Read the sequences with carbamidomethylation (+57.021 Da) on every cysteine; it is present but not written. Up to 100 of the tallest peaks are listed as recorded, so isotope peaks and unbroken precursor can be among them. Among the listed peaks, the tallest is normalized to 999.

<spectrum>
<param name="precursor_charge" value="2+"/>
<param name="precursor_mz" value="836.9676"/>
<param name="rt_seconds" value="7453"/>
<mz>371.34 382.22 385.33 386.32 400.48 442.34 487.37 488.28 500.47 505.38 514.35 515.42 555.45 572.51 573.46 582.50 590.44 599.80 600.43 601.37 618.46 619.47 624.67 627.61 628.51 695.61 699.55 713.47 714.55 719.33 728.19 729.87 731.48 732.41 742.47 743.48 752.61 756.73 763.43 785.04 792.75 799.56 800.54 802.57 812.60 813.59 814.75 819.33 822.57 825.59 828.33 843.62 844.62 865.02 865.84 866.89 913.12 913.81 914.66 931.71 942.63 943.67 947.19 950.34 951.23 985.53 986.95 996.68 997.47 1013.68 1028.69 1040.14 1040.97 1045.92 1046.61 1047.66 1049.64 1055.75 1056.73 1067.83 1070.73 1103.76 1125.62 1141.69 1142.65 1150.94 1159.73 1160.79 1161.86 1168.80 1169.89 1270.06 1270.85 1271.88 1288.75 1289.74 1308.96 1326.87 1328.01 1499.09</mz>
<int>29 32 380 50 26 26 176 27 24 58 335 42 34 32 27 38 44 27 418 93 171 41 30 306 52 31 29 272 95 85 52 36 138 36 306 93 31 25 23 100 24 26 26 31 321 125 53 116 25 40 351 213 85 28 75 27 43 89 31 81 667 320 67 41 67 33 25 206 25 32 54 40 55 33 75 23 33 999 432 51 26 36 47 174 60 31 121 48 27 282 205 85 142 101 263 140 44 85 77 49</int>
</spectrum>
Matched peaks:
  385.33 y3
  514.35 y4
  627.61 y5
  742.47 y6
  843.62 y7
  942.63 y8
  1055.75 y9
  1168.80 y10
  1326.87 y12
  505.38 b6
  618.46 b7
  731.48 b8
  931.71 b10
  1046.61 b11
  1159.73 b12
  1288.75 b13
  825.59 y7-H2O
  487.37 b6-H2O
  600.43 b7-H2O
  713.47 b8-H2O
  812.60 b9-H2O
  1028.69 b11-H2O
  1141.69 b12-H2O
  1270.85 b13-H2O
  590.44 a7
  802.57 a9
  828.33 precursor-H2O++
  488.28 b6-H2O 13C
  515.42 y4 13C
  601.37 b7-H2O 13C
  619.47 b7 13C
  628.51 y5 13C
  714.55 b8-H2O 13C
  732.41 b8 13C
  743.48 y6 13C
  813.59 b9-H2O 13C
  844.62 y7 13C
  943.67 y8 13C
  1047.66 b11 13C
  1056.73 y9 13C
  1142.65 b12-H2O 13C
  1160.79 b12 13C
  1169.89 y10 13C
  1271.88 b13-H2O 13C
  1289.74 b13 13C
  1328.01 y12 13C
Call: AFGAGTIIVTDLEPLR (99%)
Mods: none; Monoisotopic mass: 1671.9196 Da; Bond coverage: 9 of 15; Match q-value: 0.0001; Measured neutral mass: 1671.921 Da

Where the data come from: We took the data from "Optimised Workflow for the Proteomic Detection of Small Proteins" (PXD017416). Sample origin: Bacillus subtilis subsp. subtilis str. 168. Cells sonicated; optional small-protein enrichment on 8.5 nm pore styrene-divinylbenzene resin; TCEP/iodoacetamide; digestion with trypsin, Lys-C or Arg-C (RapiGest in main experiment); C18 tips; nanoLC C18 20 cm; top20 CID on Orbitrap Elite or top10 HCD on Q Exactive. Recorded for this sample: strain: 168 trp+; material: cells; extract: trypsin digest; method: LTQ Orbitrap Elite, CID. The proteins had been digested by trypsin. Fragment ions were generated by CID. Low-resolution MS/MS; allow 0.5 m/z on fragment masses.